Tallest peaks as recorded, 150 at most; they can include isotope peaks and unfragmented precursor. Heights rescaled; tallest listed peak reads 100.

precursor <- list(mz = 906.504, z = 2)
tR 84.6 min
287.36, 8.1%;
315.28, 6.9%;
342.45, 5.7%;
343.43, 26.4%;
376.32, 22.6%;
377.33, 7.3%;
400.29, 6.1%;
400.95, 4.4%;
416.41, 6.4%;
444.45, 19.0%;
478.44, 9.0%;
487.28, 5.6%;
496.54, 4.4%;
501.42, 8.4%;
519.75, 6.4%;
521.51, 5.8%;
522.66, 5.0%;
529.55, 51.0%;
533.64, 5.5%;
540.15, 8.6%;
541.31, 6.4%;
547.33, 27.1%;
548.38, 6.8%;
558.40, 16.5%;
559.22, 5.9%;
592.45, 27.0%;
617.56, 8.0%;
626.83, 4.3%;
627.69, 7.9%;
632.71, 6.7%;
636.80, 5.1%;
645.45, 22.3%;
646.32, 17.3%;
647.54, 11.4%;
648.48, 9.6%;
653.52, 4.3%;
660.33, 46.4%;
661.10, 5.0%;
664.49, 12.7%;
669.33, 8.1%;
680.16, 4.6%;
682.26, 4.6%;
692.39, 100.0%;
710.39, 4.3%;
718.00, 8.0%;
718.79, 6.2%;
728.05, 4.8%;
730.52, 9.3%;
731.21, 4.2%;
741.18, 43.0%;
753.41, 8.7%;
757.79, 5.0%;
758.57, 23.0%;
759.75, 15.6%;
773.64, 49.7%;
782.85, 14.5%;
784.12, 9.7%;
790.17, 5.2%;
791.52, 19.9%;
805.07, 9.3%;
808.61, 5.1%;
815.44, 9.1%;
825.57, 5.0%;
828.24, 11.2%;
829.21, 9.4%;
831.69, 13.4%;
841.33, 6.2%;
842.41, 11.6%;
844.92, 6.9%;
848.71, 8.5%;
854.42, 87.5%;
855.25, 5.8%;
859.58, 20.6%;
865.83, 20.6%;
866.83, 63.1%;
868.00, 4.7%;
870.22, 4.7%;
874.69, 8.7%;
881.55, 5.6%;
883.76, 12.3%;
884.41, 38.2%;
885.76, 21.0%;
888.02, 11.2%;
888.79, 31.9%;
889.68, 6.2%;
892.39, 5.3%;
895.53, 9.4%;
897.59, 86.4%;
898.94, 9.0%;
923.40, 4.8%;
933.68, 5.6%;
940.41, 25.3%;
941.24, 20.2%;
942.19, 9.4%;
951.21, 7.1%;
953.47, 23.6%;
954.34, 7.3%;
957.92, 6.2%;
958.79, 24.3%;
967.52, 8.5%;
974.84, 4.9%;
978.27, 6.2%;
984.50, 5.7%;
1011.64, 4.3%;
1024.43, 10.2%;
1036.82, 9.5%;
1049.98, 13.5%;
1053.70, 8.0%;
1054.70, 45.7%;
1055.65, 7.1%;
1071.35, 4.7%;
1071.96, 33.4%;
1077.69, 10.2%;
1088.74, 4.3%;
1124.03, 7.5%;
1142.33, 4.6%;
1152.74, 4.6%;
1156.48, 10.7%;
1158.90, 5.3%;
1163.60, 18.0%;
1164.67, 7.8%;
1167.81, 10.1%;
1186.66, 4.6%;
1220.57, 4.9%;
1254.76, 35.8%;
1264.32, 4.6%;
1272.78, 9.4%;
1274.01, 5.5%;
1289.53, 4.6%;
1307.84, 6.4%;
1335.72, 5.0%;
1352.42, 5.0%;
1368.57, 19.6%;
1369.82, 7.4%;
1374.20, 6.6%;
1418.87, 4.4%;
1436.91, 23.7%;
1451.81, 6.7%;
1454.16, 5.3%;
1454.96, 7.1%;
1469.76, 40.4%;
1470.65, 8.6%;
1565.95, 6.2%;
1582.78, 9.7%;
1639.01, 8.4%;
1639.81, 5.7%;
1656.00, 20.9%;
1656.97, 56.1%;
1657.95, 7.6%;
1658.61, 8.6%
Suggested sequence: [TMT6plex]-ITNSLTVLC[Methylthio]SEK[TMT6plex], 99%
Modifications: a TMT 6/10/11-plex tag on the N-terminus, methylthio (MMTS) blocking on C9 and a TMT 6/10/11-plex tag on K12 | Calculated monoisotopic mass: 1810.9938 Da | Explained intensity: 36% | Source protein: Eukaryotic translation initiation factor 3 subunit J (EIF3J, O75822) | Location: 199-210 | Species: Homo sapiens | Observed mass: 1810.993 Da
What each peak is: y5 (854.42) | precursor-18^2+ (897.59) | y7 (1054.70) | y4 (741.18) | y11 (1469.76) | y9 (1254.76) | b8 (1071.96) | y3 (592.45) | b1 (343.43) | b7 (958.79) | b11 (1436.91) | y6 (953.47) | b5 (758.57) | y1 (376.32) | b4 (645.45) | b6 (859.58) | y10 (1368.57) | b2 (444.45) | b3 (558.40) | y8 (1167.81) | a5 (730.52) | y11 M+1 (1470.65) | a4 (617.56) | b8-18 (1053.70) | y6 M+1 (954.34) | y1 M+1 (377.33) | y7 M+1 (1055.65) | a1 (315.28) | y11-18 (1451.81) | b10 (1307.84) | a2 (416.41) | b3 M+1 (559.22) | y5 M+1 (855.25) | b11-18 (1418.87)

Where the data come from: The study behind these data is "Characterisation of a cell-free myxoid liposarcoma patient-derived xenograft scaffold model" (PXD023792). Organism: Homo sapiens. Sample details: material: decellularised tumour scaffold; clinical group: myxoid liposarcoma. Proteins were digested with trypsin. Spectra from Orbitrap Fusion, fragmentation method CID. MS2 resolution: low (0.5 m/z tolerance).